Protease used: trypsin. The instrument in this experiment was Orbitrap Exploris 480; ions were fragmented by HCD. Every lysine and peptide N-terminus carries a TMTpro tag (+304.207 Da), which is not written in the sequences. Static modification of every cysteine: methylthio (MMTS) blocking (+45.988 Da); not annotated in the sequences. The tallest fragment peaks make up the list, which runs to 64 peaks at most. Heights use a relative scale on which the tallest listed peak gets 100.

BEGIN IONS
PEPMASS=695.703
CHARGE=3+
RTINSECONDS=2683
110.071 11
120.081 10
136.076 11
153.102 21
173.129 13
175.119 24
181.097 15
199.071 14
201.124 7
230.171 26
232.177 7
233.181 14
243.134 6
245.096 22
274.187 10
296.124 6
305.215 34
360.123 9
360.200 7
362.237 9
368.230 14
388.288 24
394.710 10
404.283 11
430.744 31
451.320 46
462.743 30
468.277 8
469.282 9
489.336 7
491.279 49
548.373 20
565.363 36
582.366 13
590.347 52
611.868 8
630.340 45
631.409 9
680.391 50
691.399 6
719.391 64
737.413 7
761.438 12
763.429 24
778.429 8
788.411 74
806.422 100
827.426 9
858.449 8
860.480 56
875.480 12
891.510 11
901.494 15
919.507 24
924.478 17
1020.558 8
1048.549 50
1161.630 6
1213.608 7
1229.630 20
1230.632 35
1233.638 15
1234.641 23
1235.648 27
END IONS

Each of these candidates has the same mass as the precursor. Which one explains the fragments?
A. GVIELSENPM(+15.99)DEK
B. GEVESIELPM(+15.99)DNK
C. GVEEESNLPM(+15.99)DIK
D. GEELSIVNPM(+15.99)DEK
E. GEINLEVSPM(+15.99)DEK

Option B. Compare the matched b and y ions: 2 for A, 14 for B, 4 for C, 3 for D and 3 for E.

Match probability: 99%
Ions assigned: 451.320 is y1 +K; 565.363 is y2 +N; 680.391 is y3 +D; 827.426 is y4 +M(+15.99); 924.478 is y5 +P; 462.743 is y5++; 362.237 is b1 +G; 491.279 is b2 +E; 590.347 is b3 +V; 719.391 is b4 +E; 806.422 is b5 +S; 919.507 is b6 +I; 1048.549 is b7 +E; 1161.630 is b8 +L; 763.429 is y4-CH4SO; 860.480 is y5-CH4SO; 430.744 is y5-CH4SO++; 788.411 is b5-H2O; 901.494 is b6-H2O; 691.399 is a4; 778.429 is a5; 891.510 is a6; 1020.558 is a7; 173.129 is internal SI-CO; 201.124 is internal SI; 243.134 is internal IE; 245.096 is internal PM(+15.99); 360.123 is internal PM(+15.99)D; 305.215 is tag ion